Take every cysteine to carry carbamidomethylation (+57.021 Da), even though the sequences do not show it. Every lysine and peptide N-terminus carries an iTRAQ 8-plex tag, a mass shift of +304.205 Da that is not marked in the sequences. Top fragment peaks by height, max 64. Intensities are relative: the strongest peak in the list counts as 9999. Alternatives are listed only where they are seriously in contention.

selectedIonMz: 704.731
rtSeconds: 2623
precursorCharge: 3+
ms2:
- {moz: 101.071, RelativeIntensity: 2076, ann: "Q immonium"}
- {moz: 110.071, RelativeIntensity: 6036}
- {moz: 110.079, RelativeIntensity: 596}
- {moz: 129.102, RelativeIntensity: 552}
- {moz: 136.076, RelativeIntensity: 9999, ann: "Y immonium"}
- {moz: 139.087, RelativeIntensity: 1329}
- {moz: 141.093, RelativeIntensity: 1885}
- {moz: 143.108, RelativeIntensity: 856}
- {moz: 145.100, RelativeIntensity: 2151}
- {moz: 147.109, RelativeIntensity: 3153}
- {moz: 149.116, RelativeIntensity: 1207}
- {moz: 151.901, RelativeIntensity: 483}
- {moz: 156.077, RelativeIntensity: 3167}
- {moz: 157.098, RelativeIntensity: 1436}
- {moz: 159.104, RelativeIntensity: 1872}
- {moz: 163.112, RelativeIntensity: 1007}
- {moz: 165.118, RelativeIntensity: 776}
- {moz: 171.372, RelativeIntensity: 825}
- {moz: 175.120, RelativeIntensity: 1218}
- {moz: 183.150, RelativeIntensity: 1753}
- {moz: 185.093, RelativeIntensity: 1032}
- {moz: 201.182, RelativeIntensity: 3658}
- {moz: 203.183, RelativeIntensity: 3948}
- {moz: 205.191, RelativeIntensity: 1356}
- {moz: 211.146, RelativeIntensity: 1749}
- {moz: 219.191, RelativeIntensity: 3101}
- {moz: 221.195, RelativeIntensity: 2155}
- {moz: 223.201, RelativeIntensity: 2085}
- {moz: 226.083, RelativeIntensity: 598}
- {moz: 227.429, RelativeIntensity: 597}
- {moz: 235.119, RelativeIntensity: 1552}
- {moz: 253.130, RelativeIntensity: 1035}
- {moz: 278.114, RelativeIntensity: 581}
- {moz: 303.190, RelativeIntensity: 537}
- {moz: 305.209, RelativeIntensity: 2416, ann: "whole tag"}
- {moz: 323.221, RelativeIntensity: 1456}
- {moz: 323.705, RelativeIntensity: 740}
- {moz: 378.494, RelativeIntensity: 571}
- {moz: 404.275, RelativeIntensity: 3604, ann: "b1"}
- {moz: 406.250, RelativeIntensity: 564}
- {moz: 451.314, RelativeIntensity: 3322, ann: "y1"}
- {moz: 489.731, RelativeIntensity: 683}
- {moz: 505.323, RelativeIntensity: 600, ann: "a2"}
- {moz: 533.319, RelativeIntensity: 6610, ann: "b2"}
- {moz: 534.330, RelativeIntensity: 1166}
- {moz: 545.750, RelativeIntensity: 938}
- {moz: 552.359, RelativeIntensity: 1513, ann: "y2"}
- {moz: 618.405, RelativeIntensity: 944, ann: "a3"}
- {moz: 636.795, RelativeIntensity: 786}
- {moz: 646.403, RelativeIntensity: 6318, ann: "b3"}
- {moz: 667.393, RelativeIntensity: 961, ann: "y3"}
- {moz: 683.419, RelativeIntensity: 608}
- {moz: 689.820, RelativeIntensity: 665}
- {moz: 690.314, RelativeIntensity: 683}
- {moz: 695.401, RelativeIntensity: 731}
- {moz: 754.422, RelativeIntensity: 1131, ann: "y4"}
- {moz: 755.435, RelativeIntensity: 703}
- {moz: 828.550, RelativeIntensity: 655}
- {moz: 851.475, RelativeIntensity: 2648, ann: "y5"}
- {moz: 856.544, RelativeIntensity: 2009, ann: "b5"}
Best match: VELPLYNQPSDTK
Certainty: very strong
Next best: none
Modified residues: only the fixed ones | Chemical formula: C81[13C]14H154N22[15N]2O29 | Calculated monoisotopic mass: 2111.1724 Da | Share of listed intensity explained: 40% | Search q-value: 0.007 | Protein match: Nuclear receptor corepressor 1 (NCOR1, A0A452E1I2) | Residues: 262-274 | Taxon: Capra hircus | Precursor neutral mass: 2111.171 Da | Residues the ladder does not order: P4-L5, Y6-Q8

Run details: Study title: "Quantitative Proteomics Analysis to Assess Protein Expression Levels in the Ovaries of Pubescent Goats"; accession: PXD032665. Organism(s): Capra hircus. The peptides result from digestion with trypsin. Mass spectrometer used: Q Exactive HF.